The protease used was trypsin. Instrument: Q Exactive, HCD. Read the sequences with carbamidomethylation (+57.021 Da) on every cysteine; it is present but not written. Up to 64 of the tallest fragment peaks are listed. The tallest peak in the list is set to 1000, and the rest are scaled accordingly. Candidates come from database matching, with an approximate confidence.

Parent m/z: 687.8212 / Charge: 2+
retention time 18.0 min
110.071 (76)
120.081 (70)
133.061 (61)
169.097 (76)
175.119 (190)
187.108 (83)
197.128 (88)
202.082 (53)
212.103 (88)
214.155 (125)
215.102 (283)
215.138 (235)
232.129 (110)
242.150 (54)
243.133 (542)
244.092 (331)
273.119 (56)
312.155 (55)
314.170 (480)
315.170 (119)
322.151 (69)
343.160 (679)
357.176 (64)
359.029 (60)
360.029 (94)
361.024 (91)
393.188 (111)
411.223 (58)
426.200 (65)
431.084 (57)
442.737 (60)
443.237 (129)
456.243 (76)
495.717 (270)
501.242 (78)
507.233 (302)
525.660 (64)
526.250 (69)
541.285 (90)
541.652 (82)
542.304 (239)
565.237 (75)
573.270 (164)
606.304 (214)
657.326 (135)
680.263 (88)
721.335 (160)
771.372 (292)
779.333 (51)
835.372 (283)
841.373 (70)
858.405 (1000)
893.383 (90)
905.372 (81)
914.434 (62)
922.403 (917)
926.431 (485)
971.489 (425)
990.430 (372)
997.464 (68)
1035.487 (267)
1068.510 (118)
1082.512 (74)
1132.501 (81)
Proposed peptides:
* IEAAPNVDM[Oxidation]NER 99%
PTMs: oxidation on M9
Elemental formula: C55H91N17O22S
Calculated mass: 1373.6245 Da
Matched intensity: 28%
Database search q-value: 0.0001
Neutral mass: 1373.628 Da
Order taken from the database: I1-E2, M9-E11
Peaks accounted for:
ion	m/z
y1	175.119
a2	215.138
b2	243.133
b3	314.170
PNVD internal	426.200
y8++	495.717
y4-CH4SO	501.242
y4	565.237
y5	680.263
y6	779.333
y7	893.383
y8-CH4SO	926.431
y8	990.430
y9-CH4SO	997.464
y10-CH4SO	1068.510
y10	1132.501